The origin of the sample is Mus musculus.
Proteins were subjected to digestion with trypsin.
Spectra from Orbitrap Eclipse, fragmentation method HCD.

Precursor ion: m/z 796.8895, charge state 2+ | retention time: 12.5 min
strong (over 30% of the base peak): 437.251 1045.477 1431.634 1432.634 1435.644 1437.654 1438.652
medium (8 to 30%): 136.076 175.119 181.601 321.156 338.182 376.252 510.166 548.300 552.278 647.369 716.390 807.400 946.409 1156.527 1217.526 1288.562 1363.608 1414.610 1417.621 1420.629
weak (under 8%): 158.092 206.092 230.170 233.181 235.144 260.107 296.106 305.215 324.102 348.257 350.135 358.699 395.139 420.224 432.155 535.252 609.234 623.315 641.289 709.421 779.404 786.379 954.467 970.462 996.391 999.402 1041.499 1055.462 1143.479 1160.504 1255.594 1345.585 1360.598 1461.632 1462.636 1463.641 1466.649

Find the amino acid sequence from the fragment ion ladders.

Precursor record: m/z 796.8895 | charge 2+ | neutral mass 1591.764 Da.

y ions read from the C-terminal end; the starting point is water plus a proton (19.018):
y1 175.119: +156.101 = R
y2 338.182: +163.063 = Y
y3 437.251: +99.069 = V
y4 552.278: +115.027 = D
y5 623.315: +71.037 = A
y6 786.379: +163.064 = Y
y7 946.409: +160.030 = C(+57.02)
y8 1045.477: +99.068 = V
y9 1160.504: +115.027 = D
y10 1217.526: +57.022 = G
Beyond the last y ion, up to the whole peptide (MH+): 375.25 = A with the terminal +304.21

b ions in order from the N-terminus, measured from a proton (1.007):
b1 376.252: +375.245 = A with the terminal +304.21
b3 548.300: +172.048 = a gap that fits D + G (order open)
b4 647.369: +99.069 = V
b5 807.400: +160.031 = C(+57.02)
b6 970.462: +163.062 = Y
b7 1041.499: +71.037 = A
b8 1156.527: +115.028 = D
b9 1255.594: +99.067 = V
Last b -> MH+ - H2O (whole peptide): 319.17 = a gap that fits R + Y (order open)

The peptide in the match is (+304.21)-AGDVC(+57.02)YADVYR, at 1591.763 Da by calculation.

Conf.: 99%
Peak identities: {"175.12": "y1", "338.18": "y2", "437.25": "y3", "552.28": "y4", "623.32": "y5", "786.38": "y6", "946.41": "y7", "1045.48": "y8", "1160.50": "y9", "1217.53": "y10", "376.25": "b1", "548.30": "b3", "647.37": "b4", "807.40": "b5", "970.46": "b6", "1041.50": "b7", "1156.53": "b8", "1255.59": "b9", "158.09": "y1-NH3", "321.16": "y2-NH3", "420.22": "y3-NH3", "535.25": "y4-NH3", "1143.48": "y9-NH3", "348.26": "a1", "779.40": "a5", "260.11": "VC(+57.02) internal", "296.11": "C(+57.02)Y-CO internal", "324.10": "C(+57.02)Y internal", "350.14": "YAD internal", "395.14": "C(+57.02)YA internal", "432.16": "GDVC(+57.02) internal", "510.17": "C(+57.02)YAD internal", "136.08": "Imm-Y", "305.22": "whole tag"}